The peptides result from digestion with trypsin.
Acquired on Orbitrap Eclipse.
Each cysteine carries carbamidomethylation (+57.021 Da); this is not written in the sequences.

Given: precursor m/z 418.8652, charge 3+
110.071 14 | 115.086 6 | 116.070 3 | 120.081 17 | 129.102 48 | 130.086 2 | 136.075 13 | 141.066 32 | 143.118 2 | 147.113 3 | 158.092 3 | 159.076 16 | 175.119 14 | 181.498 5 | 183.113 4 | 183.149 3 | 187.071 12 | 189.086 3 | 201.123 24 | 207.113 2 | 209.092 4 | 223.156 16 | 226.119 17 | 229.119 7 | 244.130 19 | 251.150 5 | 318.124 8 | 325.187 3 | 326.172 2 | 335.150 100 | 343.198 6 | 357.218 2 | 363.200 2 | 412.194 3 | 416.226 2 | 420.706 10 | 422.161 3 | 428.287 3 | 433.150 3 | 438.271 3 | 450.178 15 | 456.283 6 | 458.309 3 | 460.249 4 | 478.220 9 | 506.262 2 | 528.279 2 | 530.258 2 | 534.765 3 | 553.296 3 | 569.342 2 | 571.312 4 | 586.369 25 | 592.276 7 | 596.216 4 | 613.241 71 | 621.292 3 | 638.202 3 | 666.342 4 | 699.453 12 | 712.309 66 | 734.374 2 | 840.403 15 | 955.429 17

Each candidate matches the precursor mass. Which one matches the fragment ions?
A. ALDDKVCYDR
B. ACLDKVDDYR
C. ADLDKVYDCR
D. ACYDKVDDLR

ADLDKVYDCR, candidate C. Matching the b and y ions to the spectrum gives 8 for A, 2 for B, 12 for C and 2 for D.

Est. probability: 99%
Interpreted peaks:
136.075 → imm Y
158.092 → y1-NH3
159.076 → a2
175.119 → y1
187.071 → b2
201.123 → internal-DL-CO
229.119 → internal-DL
244.130 → internal-DK
318.124 → y2-NH3
335.150 → y2
343.198 → internal-DKV
412.194 → y6-NH3++
420.706 → y6++
433.150 → y3-NH3
450.178 → y3
456.283 → internal-LDKV
478.220 → y7++
506.262 → internal-DKVY
534.765 → y8++
592.276 → y9++
596.216 → y4-NH3
613.241 → y4
712.309 → y5
840.403 → y6
955.429 → y7